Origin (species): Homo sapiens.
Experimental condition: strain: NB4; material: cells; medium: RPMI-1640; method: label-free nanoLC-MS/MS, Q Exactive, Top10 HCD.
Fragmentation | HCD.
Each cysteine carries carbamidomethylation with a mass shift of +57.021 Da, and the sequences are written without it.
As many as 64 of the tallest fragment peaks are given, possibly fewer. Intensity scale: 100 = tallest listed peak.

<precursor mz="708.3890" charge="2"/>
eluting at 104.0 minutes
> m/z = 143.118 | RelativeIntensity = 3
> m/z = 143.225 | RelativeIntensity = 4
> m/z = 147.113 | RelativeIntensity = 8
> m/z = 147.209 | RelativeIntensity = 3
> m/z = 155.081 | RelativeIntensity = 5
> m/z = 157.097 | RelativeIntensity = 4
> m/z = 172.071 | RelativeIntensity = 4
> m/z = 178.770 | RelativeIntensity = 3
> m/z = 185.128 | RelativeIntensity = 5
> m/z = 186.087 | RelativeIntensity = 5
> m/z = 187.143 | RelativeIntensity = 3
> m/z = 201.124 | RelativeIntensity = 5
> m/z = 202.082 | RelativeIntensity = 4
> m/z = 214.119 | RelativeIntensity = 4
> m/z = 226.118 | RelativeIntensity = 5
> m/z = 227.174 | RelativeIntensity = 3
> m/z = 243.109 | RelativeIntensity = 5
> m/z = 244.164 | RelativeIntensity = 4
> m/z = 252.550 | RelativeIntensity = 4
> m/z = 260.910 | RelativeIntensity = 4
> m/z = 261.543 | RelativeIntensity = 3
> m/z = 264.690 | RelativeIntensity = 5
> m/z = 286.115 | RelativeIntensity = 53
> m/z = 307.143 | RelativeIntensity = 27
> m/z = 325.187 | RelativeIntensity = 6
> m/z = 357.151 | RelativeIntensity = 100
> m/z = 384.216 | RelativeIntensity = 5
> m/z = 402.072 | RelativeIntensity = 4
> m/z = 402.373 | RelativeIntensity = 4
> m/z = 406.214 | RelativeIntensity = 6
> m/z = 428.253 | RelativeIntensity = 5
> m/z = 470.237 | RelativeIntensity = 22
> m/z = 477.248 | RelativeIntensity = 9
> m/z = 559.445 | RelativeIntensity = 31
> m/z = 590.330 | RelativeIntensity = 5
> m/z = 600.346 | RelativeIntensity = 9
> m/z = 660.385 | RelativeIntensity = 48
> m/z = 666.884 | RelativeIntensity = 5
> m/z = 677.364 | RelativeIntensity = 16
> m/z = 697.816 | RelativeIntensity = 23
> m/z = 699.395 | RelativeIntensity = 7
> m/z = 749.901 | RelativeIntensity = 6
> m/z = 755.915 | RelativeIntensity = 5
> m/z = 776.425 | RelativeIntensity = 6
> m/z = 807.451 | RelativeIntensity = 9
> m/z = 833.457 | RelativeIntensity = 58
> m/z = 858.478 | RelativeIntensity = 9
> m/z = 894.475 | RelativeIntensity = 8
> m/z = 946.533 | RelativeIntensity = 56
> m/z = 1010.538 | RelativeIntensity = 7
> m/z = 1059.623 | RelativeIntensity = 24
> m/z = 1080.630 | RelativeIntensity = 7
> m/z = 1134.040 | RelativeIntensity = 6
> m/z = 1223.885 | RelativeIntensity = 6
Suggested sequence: [Carbamyl]-GANAILGVSLAVCK
ID confidence: 0.99
Modifications: carbamylation on the N-terminus | Chemical formula: C60H106N18O19S | Error: +2.3 ppm | Explained intensity: 61% | Bonds covered: 12 of 13 | Order not fixed by the main ion series: G1-A2
Peak labels: 147.11 y1 | 157.10 internal-GV | 172.07 b2 | 185.13 internal-AI | 186.09 internal-AN | 201.12 internal-SL | 227.17 internal-IL | 286.12 b3 | 307.14 y2 | 357.15 b4 | 406.21 y3 | 470.24 b5 | 477.25 y4 | 590.33 y5 | 677.36 y6 | 776.43 y7 | 833.46 y8 | 946.53 y9 | 1059.62 y10